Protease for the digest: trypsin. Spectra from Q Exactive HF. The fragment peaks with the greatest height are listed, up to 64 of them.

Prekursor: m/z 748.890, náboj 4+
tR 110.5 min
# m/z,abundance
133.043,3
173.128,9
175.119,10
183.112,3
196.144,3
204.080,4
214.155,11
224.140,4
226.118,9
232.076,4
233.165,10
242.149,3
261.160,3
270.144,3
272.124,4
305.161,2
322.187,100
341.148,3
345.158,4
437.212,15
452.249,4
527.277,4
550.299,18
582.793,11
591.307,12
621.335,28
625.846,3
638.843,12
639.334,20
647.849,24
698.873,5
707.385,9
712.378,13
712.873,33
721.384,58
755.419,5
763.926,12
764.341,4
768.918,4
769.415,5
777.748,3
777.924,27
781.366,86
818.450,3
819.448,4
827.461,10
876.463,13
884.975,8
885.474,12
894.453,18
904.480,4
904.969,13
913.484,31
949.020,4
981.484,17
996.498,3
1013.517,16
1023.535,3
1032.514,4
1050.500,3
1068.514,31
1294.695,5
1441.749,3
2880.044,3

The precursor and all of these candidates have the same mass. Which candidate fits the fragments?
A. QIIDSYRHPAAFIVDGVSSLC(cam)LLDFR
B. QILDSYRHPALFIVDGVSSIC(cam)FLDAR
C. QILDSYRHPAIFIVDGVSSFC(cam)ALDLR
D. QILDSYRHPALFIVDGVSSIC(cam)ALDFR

D. Per candidate, the matched b and y ions number 9 for A, 18 for B, 16 for C and 21 for D.

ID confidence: 0.99
Assignments:
mz,ion
133.04,Imm-C(cam)
175.12,y1
204.08,internal-C(cam)A-CO
214.16,a2
224.14,b2-H2O
232.08,internal-C(cam)A
233.17,internal-LF-CO
242.15,b2
261.16,internal-LF
272.12,internal-VDG
305.16,y2-NH3
322.19,y2
345.16,internal-IC(cam)A
437.21,y3
452.25,b4-H2O
550.30,y4
582.79,b10-NH3++
591.31,b10++
621.34,y5
638.84,b11-H2O++
639.33,b11-NH3++
647.85,b11++
712.38,b12-H2O++
712.87,b12-NH3++
721.38,b12++
764.34,y6-NH3
768.92,b13-H2O++
769.42,b13-NH3++
777.92,b13++
781.37,y6
818.45,b14-H2O++
827.46,b14++
876.46,b7
884.98,b15++
885.47,b15++ M+1
894.45,y7
904.48,b16-H2O++
904.97,b16-NH3++
913.48,b16++
981.48,y8
996.50,b8-NH3
1013.52,b8
1050.50,y9-H2O
1068.51,y9
1294.70,b11
1441.75,b12